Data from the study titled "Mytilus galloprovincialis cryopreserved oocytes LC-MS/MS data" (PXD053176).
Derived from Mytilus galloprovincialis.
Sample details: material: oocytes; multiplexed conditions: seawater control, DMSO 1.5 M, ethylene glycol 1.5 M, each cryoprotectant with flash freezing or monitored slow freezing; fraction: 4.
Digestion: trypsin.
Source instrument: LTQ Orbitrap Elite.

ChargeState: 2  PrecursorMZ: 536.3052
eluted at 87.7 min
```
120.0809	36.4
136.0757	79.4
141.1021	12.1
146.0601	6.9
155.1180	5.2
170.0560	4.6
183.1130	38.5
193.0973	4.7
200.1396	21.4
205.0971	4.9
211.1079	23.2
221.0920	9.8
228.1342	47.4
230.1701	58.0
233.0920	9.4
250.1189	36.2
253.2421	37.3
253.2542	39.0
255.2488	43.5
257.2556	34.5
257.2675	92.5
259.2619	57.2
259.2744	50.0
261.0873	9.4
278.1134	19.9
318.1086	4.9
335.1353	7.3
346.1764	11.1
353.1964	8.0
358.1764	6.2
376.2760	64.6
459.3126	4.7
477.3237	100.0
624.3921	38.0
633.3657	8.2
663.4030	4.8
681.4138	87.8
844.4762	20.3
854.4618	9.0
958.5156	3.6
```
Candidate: INYGFTK[TMT6plex]
Estimated probability: 99%
Elemental formula: C48[13C]4H79N10[15N]O13
Theoretical neutral mass: 1070.5963 Da
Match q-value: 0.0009
Observed mass: 1070.596 Da
Residues the ladder does not order: none
Assigned peaks:
ion	m/z
y2	477.3237
y4	681.4138
imm Y	136.0757
y1	376.2760
intact tag	230.1701
b2	228.1342
y3	624.3921
imm F	120.0809
internal NY-CO	250.1189
b2-NH3	211.1079
a2	200.1396
y5	844.4762
internal NY	278.1134
internal YG	221.0920
internal NYG	335.1353
internal GF	205.0971
y4-H2O	663.4030
internal YG-CO	193.0973
y2-H2O	459.3126
y6	958.5156